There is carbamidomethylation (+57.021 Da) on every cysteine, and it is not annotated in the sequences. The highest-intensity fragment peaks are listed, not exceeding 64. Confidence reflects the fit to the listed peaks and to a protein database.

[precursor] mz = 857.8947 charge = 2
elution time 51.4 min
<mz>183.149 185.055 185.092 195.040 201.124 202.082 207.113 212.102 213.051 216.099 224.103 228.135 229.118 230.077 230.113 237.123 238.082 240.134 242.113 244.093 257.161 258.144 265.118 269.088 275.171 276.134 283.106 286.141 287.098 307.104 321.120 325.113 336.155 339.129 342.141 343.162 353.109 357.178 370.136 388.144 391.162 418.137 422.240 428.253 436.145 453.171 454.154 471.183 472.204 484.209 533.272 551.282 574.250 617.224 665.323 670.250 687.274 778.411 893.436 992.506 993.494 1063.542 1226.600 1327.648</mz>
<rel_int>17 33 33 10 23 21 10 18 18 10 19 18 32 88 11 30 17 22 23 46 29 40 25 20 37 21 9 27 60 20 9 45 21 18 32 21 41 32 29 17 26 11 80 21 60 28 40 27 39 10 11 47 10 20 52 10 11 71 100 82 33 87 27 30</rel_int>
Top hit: DNGTTYAVDLNEFQK
Match confidence: 90%
Mass error: -5.7 ppm
Explained intensity: 68%
Bond coverage: 12 of 14
Precursor neutral mass: 1713.775 Da
Residues the ladder does not order: D1-N2, Q14-K15
Peak assignments: 275.171: y2; 422.240: y3; 551.282: y4; 665.323: y5; 778.411: y6; 893.436: y7; 992.506: y8; 1063.542: y9; 1226.600: y10; 1327.648: y11; 230.077: b2; 287.098: b3; 388.144: b4; 257.161: y2-H2O; 258.144: y2-NH3; 533.272: y4-H2O; 213.051: b2-NH3; 269.088: b3-H2O; 370.136: b4-H2O; 471.183: b5-H2O; 202.082: a2; 201.124: internal DL-CO; 216.099: internal NE-CO; 228.135: internal LN; 229.118: internal DL; 237.123: internal TY-CO; 244.093: internal NE; 265.118: internal TY; 276.134: internal FQ; 286.141: internal AVD; 336.155: internal TYA; 343.162: internal DLN; 357.178: internal LNE; 391.162: internal NEF; 472.204: internal DLNE

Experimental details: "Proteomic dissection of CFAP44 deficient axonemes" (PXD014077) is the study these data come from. The sample under study is from Leishmania mexicana MHOM/GT/2001/U1103. Sample conditions: strain: MHOM/GT/2001/U1103 Cas9 T7; material: flagellar skeletons (axonemes) of promastigotes; genotype: parental (Cas9 T7); extract: detergent- and salt-insoluble flagellar skeleton fraction. Proteins were proteolysed with trypsin. Peptides were fragmented with HCD and the spectra were recorded on Q Exactive.